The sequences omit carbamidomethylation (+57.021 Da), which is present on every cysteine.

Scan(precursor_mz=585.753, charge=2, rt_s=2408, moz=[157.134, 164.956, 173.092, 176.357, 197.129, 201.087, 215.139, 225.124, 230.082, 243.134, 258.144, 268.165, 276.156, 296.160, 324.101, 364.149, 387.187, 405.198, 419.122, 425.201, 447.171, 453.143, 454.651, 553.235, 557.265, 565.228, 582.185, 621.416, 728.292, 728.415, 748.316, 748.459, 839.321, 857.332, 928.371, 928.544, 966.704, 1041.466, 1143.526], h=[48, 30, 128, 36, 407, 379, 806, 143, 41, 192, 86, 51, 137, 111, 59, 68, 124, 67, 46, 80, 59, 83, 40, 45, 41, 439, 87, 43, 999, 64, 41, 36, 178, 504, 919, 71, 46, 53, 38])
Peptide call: ELAEYCEEK (very high, 99%)
PTMs: only the fixed ones; Chemical formula: C49H75N11O20S; Theoretical neutral mass: 1169.4911 Da; Explained intensity: 83%; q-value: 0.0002; Protein match: Aminotransferase (AspC family) (aspC3, O66737); Position in protein: 177-185
Assigned peaks:
y5 728.292
y7 928.371
a2 215.139
y6 857.332
y4 565.228
internal AE 201.087
b2 243.134
y6-H2O 839.321
b2-H2O 225.124
y2 276.156
internal AE-CO 173.092
y3-H2O 387.187
b3-H2O 296.160
internal EYCE 582.185
y2-H2O 258.144
internal EYC 453.143
b4-H2O 425.201
internal AEY 364.149
y3 405.198
internal YC 324.101
internal CEE 419.122

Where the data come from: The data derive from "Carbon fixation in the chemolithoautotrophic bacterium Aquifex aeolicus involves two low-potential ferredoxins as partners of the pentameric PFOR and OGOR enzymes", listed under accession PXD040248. In terms of species, the sample is from Aquifex aeolicus. Conditions of this sample: strain: VF5; material: cells; medium: SME mineral medium with H2/CO2 and thiosulfate; time: late exponential phase; extract: soluble fraction. The proteins were cleaved with trypsin. Spectra were recorded on Q Exactive using HCD fragmentation.